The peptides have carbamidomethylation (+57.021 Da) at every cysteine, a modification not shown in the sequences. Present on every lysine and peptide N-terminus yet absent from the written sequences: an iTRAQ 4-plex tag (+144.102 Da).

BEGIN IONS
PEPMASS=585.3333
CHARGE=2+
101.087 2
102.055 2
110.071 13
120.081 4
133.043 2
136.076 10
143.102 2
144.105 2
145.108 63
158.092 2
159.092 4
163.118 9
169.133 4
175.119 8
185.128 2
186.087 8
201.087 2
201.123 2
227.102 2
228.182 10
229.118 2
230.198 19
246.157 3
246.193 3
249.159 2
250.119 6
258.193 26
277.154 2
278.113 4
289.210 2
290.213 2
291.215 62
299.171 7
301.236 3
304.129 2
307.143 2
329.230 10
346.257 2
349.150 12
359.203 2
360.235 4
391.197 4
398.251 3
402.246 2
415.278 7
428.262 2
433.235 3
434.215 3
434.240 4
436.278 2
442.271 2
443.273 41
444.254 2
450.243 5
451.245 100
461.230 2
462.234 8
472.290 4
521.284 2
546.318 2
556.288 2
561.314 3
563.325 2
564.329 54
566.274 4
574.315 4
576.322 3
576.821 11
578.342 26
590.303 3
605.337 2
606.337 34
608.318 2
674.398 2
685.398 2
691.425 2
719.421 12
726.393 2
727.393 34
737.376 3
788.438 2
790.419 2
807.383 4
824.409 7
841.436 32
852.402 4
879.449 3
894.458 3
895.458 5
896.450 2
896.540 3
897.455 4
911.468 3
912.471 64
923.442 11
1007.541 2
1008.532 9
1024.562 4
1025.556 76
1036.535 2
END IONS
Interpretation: LANYLCK
Confidence: confident
Modifications: only the fixed ones | Chemical formula: C47[13C]6H88N12[15N]2O13S | Calculated mass: 1168.6518 Da | Mass error: +0.2 ppm | Explained intensity: 70% | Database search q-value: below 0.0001 | From protein: Kunitz-type protease inhibitor 4 (Spint4, Q9D263) | Position in protein: 29-35
Identified fragments: 133.043 [imm C(cam)] | 136.076 [imm Y] | 145.108 [tag ion] | 158.092 [internal AN-CO] | 186.087 [internal AN] | 230.198 [a(1)] | 249.159 [internal YL-CO] | 250.119 [internal NY-CO] | 258.193 [b(1)] | 277.154 [internal YL] | 278.113 [internal NY] | 291.215 [y(1)] | 301.236 [a(2)] | 329.230 [b(2)] | 349.150 [internal ANY] | 391.197 [internal NYL] | 415.278 [a(3)] | 433.235 [y(2)-H2O] | 434.215 [y(2)-NH3] | 443.273 [b(3)] | 451.245 [y(2)] | 462.234 [internal ANYL] | 546.318 [y(3)-H2O] | 564.329 [y(3)] | 576.322 [precursor-H2O^2] | 576.821 [precursor-NH3^2] | 578.342 [a(4)] | 606.337 [b(4)] | 691.425 [a(5)] | 719.421 [b(5)] | 727.393 [y(4)] | 824.409 [y(5)-NH3] | 841.436 [y(5)] | 879.449 [b(6)] | 912.471 [y(6)]

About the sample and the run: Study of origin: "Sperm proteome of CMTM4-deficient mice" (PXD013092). Source organism: Mus musculus. Conditions of this sample: material: sperm; itraq mix: Cmtm4 knockout and wild type. Protein digestion was performed with trypsin. MS/MS acquired on Q Exactive.